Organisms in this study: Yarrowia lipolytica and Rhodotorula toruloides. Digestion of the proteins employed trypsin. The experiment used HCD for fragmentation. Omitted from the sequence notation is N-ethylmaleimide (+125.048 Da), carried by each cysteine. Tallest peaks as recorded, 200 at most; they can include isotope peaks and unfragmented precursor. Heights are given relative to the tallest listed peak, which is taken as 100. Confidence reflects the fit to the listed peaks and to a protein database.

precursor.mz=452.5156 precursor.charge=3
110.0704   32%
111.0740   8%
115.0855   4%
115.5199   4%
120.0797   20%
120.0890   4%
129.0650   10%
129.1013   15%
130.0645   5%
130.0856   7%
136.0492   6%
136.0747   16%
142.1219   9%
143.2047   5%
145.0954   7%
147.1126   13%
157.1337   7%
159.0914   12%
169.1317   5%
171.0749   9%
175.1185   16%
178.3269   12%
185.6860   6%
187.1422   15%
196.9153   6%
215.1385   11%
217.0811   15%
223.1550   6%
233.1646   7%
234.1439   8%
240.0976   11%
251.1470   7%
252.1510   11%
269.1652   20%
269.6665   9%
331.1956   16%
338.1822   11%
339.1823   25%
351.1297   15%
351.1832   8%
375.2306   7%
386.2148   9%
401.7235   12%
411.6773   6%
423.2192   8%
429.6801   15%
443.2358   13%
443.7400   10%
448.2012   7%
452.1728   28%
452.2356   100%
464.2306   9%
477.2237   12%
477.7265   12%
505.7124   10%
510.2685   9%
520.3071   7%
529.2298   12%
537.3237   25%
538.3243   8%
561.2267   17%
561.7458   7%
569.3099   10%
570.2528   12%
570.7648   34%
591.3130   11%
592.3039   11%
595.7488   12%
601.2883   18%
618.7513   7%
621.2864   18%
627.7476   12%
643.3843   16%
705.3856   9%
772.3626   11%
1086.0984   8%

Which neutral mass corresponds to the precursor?
The calculation (m/z − 1.00728) × 3 returns 1354.525 Da.

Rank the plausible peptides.
TDEDM[Oxidation]FHSMAR - very high

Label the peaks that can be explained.
y1 at 175.1185; y4 at 464.2306; y5 at 601.2883; y7++ at 448.2012; y8++ at 505.7124; y10++ at 627.7476; b2 at 217.0811; y9-H2O++ at 561.2267; y10-CH4SO++ at 595.7488; y10-H2O++ at 618.7513; imm(H) at 110.0704; imm(F) at 120.0797; imm(H) M+1 at 111.0740

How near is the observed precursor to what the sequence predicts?
The error is -2.4 ppm relative to the theoretical m/z of 452.5167.

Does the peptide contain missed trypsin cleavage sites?
No.